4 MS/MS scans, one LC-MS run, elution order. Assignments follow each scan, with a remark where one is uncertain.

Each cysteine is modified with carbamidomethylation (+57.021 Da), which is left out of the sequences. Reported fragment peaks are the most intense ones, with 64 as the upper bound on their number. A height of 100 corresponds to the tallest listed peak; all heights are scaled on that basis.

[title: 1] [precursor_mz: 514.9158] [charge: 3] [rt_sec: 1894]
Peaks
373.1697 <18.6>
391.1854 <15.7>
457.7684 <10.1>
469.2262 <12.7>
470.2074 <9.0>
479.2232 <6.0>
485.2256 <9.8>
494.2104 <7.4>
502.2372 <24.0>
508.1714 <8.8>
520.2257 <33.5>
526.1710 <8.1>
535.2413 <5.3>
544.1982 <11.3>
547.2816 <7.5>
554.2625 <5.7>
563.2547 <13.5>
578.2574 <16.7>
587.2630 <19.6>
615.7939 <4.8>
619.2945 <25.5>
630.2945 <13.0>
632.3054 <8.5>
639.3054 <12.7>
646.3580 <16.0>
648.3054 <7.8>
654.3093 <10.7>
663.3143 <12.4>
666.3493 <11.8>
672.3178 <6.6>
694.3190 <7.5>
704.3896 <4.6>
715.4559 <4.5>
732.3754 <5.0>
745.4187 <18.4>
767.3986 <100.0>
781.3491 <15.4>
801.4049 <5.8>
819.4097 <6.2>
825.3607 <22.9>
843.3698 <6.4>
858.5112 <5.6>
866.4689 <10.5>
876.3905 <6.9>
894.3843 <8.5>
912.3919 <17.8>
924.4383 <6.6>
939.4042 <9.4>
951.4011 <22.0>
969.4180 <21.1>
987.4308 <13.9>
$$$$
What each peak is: no ion series assigned
Assignment: unassigned
Measured neutral mass: 1541.726 Da

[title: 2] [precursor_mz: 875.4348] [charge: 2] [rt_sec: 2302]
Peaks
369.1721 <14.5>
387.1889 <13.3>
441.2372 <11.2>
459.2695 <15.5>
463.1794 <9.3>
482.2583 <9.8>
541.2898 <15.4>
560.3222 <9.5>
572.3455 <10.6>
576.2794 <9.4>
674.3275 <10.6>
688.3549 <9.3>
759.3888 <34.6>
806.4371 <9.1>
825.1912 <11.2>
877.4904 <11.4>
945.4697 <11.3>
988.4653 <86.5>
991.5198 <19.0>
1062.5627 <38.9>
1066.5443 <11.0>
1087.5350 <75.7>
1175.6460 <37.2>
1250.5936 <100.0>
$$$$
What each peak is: 541.2898 y5, 688.3549 y6, 759.3888 y7, 988.4653 y9, 1087.5350 y10, 1250.5936 y11, 387.1889 b4, 482.2583 b5-H2O
Assignment: SLADLYVNDAFGTAHR (good, 90%)
Mods: none | Elemental formula: C77H116N22O25 | Intensity explained: 59% | Measured neutral mass: 1748.855 Da | Peptide ends: one end was not made by the enzyme | Order not shown by the fragments: S1-D4, N8-D9, G12-R16

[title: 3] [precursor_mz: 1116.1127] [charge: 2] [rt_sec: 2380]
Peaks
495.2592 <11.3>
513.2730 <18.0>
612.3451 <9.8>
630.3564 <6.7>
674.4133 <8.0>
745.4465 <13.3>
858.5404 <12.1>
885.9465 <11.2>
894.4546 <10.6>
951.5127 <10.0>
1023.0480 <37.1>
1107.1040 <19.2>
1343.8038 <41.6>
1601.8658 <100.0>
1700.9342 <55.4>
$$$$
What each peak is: 674.4133 y6, 745.4465 y7, 858.5404 y8, 1343.8038 y12, 1601.8658 y14, 1700.9342 y15, 1023.0480 y19++, 630.3564 b7, 894.4546 b17++, 513.2730 b6-H2O, 612.3451 b7-H2O, 885.9465 b17-NH3++, 1107.1040 prec-H2O++
Assignment: SVGSSLVEEDKLELATELLAK (good, 90%)
Mods: none | Elemental formula: C97H167N23O36 | Intensity explained: 94% | Measured neutral mass: 2230.211 Da | Peptide ends: one end was not made by the enzyme | Order not shown by the fragments: S1-V2, G3-L6, D10-E13, T16-E17, L18-K21

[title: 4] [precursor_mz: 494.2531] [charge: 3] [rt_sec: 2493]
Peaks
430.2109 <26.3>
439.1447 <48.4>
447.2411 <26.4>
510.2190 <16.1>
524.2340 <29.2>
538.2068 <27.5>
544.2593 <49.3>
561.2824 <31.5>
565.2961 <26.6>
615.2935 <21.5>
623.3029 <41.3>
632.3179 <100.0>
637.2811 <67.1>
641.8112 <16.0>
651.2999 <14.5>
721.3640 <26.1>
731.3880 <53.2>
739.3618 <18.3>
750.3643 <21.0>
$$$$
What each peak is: 447.2411 y3, 561.2824 y4, 632.3179 y5, 731.3880 y6, 641.8112 y11++, 637.2811 b6, 750.3643 b7, 430.2109 y3-NH3, 544.2593 y4-NH3, 615.2935 y5-NH3, 439.1447 internal D[Cation:Al]LAD
Assignment: VVDLADIVANNWK with an aluminium ion in place of three protons (+23.958 Da); the site is not settled (good, 90%)
Measured neutral mass: 1479.737 Da

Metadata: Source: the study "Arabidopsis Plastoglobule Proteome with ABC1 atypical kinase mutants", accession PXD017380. Species of origin: Arabidopsis thaliana. Thylakoids pelleted from leaf homogenate; plastoglobules released by sonication and floated on sucrose, lyophilized; SDS-PAGE, lanes cut into 7 or 9 slices, in-gel trypsin digestion; label-free nano-LC-MS/MS on Q Exactive. Conditions of this sample: strain: Col-0; time: 2.5 weeks growth; medium: soil, 16 hour photoperiod. Enzyme: trypsin. The mass spectrometer used for acquisition was Q Exactive.